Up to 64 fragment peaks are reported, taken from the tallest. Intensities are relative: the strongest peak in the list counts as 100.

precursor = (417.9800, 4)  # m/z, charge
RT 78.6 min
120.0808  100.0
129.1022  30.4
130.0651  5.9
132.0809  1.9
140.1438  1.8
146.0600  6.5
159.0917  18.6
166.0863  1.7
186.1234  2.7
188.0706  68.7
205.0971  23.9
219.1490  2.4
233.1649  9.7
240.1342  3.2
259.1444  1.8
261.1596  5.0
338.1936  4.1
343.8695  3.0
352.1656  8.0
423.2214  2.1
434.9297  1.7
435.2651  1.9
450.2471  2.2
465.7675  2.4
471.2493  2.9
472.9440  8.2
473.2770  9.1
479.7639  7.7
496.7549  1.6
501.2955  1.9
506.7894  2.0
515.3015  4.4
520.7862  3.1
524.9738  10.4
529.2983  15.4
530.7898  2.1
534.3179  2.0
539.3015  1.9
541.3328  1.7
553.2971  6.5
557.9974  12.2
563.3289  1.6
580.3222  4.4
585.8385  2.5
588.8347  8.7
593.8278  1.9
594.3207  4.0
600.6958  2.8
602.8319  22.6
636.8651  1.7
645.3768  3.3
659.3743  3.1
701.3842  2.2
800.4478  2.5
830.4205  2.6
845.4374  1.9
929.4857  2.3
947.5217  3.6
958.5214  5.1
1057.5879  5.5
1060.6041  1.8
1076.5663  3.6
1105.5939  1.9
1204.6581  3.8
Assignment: KESKKEDLVFIFW
Confidence: confident
Other contenders: n/a
Modified residues: none | Calculated mass: 1667.8923 Da | Bond coverage: 7 of 12 | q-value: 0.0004 | Precursor neutral mass: 1667.891 Da | Order taken from the database: K1-K4, K5-D7
Assignments: y1 at 205.10 | y2 at 352.17 | b4 at 473.28 | b7 at 845.44 | b7(2+) at 423.22 | b8 at 958.52 | b8(2+) at 479.76 | b9 at 1057.59 | b9(2+) at 529.30 | b10 at 1204.66 | b10(2+) at 602.83 | b11(2+) at 659.37 | b2-H2O at 240.13 | b8-NH3(2+) at 471.25 | b9-NH3(2+) at 520.79 | b10-H2O(2+) at 593.83 | b10-NH3(2+) at 594.32 | int FI-CO at 233.16 | int FI at 261.16 | imm(F) at 120.08 | imm(W) at 159.09

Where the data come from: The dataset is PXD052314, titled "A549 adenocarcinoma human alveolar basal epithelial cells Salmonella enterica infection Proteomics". Species in the dataset: Escherichia coli and Homo sapiens. Conditions of this sample: strain: A549; material: cells. Take into account that no protease digestion was applied to these peptides. Instrument: Orbitrap Exploris 480; fragmentation: HCD.